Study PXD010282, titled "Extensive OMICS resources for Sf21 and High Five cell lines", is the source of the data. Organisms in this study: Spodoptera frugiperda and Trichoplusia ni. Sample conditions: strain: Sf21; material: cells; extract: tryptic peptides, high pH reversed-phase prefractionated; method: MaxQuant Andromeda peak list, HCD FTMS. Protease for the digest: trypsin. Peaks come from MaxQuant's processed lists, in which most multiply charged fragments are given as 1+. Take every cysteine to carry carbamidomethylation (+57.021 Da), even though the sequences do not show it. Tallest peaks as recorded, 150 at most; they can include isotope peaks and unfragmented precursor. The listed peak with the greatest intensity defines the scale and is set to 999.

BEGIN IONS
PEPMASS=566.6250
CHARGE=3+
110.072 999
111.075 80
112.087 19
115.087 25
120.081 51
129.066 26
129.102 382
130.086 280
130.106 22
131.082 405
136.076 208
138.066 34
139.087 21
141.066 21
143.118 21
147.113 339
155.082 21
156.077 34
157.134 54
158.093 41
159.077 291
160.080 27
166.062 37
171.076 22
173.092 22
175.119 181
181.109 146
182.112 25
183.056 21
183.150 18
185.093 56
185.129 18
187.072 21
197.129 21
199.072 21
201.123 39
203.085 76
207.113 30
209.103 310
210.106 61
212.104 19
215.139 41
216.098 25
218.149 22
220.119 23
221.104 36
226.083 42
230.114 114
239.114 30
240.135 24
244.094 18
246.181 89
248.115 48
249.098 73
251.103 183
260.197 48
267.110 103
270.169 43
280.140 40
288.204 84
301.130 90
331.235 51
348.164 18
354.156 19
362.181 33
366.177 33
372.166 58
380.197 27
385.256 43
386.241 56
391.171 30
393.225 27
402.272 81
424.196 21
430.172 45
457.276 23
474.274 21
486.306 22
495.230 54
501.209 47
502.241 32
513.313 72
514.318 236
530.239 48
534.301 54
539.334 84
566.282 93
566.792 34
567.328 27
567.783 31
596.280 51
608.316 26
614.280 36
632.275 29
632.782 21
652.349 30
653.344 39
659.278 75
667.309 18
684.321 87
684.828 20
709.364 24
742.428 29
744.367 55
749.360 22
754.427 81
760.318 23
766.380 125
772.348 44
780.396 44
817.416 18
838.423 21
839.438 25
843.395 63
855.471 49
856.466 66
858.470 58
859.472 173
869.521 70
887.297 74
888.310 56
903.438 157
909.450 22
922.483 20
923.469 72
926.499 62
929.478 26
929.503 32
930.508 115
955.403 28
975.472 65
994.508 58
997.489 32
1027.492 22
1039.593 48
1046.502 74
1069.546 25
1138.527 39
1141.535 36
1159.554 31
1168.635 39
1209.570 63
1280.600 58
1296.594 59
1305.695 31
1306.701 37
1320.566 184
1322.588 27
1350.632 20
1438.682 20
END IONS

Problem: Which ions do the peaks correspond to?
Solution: y1 +K (147.113), y2 +I (260.197), y3 +A (331.235), y4 +A (402.272), y5 +H (539.334), y5^2+ (270.169), y7 +SQ (754.427), y8 +T (855.471), y9 +A (926.499), y10 +L (1039.593), y11 +E (1168.635), y12 +H (1305.695), y12^2+ (653.344), b2 +SA (159.077), b3 +A (230.114), b5 +YH (530.239), b6 +E (659.278), b8 +LA (843.395), b12 (1296.594), b13^2+ +A (684.321), b14 +A (1438.682), y1-18 (129.102), y1-17 (130.086), b2-18 (141.066), b3-18 (212.104), b11-18 (1141.535), a2 (131.082), a5 (502.241), internal AT-18 (155.082), internal LA-28 (157.134), internal AT (173.092), internal HA-28 (181.109), internal LA (185.129), internal HA (209.103), internal SQ (216.098), internal HE-28 (239.114), internal HE-18 (249.098), internal HE (267.110), internal HAA (280.140), internal YH (301.130), internal AYH (372.166), internal HAAI (393.225), internal SQHA (424.196), internal YHE (430.172), internal AYHE (501.209), Imm-H (110.072), Imm-Y (136.076), Imm-H iso1 (111.075), y1-18 iso1 (130.106), b2 iso1 (160.080), internal HA-28 iso1 (182.112), internal HA iso1 (210.106), b13^2+ iso1 (684.828), y12 iso1 (1306.701)

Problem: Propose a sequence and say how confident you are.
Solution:
  SAAYHELATSQHAAIK (prob. 99%)

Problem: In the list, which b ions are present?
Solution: b2, b3, b5, b6, b8, b12, b13 and b14.

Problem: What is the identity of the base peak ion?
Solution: What appears at m/z 110.072 is Imm-H, namely the immonium ion of histidine.

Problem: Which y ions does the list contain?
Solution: y1, y2, y3, y4, y5, y7, y8, y9, y10, y11 and y12.